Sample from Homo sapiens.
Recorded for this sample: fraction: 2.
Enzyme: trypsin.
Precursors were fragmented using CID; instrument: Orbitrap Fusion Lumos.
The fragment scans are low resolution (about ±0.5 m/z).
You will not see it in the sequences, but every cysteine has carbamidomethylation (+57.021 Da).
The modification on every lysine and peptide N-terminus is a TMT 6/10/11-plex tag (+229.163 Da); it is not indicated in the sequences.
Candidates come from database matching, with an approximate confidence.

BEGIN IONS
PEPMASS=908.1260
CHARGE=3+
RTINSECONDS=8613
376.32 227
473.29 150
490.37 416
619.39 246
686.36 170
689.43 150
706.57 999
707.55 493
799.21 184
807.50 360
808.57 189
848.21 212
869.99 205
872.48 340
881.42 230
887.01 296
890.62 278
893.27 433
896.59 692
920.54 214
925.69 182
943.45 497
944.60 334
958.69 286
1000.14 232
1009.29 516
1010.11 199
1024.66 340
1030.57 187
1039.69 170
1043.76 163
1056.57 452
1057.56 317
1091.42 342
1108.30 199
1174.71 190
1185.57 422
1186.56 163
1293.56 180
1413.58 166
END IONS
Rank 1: N(deam)NNIDAAIENIENM(ox)LTSENK
Match confidence: 0.40
Not ruled out: NNN(deam)IDAAIENIENM(ox)LTSENK - 0.30; NN(deam)NIDAAIENIENM(ox)LTSENK - 0.25
Too few site-determining ions to place the modification firmly.
Species: Homo sapiens; Neutral mass: 2721.356 Da
Matched peaks (first sequence):
* 706.57 = y(4)
* 1009.29 = b(16)++
* 943.45 = b(7)
* 707.55 = y(4) isotope
* 1056.57 = b(8)
* 1185.57 = b(9)
* 490.37 = y(2)
* 807.50 = y(5)
* 872.48 = b(6)
* 944.60 = b(7) isotope
* 1057.56 = b(8) isotope
* 958.69 = b(15)++
* 890.62 = y(13)++
* 619.39 = y(3)
* 1000.14 = b(16)-H2O++
* 376.32 = y(1)
* 920.54 = y(6)
* 1108.30 = b(18)-H2O++
* 808.57 = y(5) isotope
* 1293.56 = y(9)-NH3
* 686.36 = b(4)
* 1186.56 = b(9) isotope
* 1043.76 = b(17)-H2O++
* 473.29 = y(2)-NH3
* 689.43 = y(4)-NH3